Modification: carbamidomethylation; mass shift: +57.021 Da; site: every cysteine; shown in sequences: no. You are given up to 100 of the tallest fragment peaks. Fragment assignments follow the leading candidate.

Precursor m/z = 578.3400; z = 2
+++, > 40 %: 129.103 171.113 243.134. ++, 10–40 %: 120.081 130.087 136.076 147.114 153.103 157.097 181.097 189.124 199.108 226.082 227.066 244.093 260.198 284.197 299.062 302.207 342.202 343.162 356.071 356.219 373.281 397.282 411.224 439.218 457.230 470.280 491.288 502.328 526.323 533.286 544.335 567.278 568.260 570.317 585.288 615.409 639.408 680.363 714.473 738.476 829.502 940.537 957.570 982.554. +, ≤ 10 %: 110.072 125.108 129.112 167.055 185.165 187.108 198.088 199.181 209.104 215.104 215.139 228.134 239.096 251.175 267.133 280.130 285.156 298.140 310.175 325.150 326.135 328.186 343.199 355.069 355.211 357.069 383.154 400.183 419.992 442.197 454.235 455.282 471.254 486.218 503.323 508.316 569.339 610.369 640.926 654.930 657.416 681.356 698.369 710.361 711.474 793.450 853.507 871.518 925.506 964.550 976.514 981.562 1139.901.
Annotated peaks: 129.10 y1-H2O, 171.11 a2, 457.23 int(DVLE), 957.57 y8, 829.50 y7, 940.54 y8-NH3, 615.41 y5, 356.22 int(LEI), 343.16 int(VQD), 147.11 y1, 130.09 y1-NH3, 470.28 y8-H2O++, 260.20 y2, 502.33 y4, 373.28 y3, 199.11 b2, 342.20 int(VLE), 181.10 b2-H2O, 714.47 y6, 328.19 int(DVL), 442.20 b4, 569.34 p-H2O++
Possible sequences:
1) [Acetyl]-GVQDVLEILK [90%]
Calculated monoisotopic mass: 1154.6547 Da
Mass error: +9.3 ppm
Explained intensity: 41%
Bonds covered: 8 of 9
Source protein: 2-Hydroxyacid oxidase 1 (HAO1, Q9UJM8)
Location: 328-337
Species: Homo sapiens
Residues whose order the peaks leave open: G1-V2

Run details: The sample originates from Homo sapiens. Cleavage enzyme: trypsin. Which fragmentation method? HCD.